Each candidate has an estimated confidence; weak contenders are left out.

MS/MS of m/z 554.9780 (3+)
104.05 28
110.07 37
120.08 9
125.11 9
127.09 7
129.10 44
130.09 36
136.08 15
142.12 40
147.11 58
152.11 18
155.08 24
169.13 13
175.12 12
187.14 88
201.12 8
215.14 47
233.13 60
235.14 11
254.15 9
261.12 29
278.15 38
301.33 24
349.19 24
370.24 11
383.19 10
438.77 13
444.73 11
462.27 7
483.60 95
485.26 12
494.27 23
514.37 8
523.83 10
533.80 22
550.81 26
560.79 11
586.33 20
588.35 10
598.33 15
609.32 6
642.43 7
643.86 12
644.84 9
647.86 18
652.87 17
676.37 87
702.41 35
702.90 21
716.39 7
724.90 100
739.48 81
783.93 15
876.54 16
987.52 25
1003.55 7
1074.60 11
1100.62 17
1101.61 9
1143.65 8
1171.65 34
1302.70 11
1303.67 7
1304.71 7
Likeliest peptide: LTPGVEYRVSVIAMK
Probability correct: 99%
PTMs: none
Molecular formula: C75H127N19O21S
Theoretical neutral mass: 1661.9175 Da
Error: -3.2 ppm
Taxon: Mus musculus
Matched peaks:
724.90,y_13++
483.60,y_13+++
187.14,a_2+
676.37,y_12++
147.11,y_1+
215.14,b_2+
129.10,y_1-H2O+
278.15,y_2+
130.09,y_1-NH3+
261.12,y_2-NH3+
104.05,immonium M
349.19,y_3+
533.80,y_9++
647.86,y_11++
598.33,y_10++
136.08,immonium Y
383.19,internal-PGVE
254.15,internal-PGV
716.39,y_13-NH3++
462.27,y_4+

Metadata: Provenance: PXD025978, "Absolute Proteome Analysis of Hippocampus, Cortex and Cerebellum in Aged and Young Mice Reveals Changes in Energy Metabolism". The analysed material came from Mus musculus. Sample conditions: strain: C57BL/10J; extract: SDS lysate, MED FASP LysC and trypsin digest. Cleaved with trypsin. Recorded with HCD fragmentation (instrument: Q Exactive HF).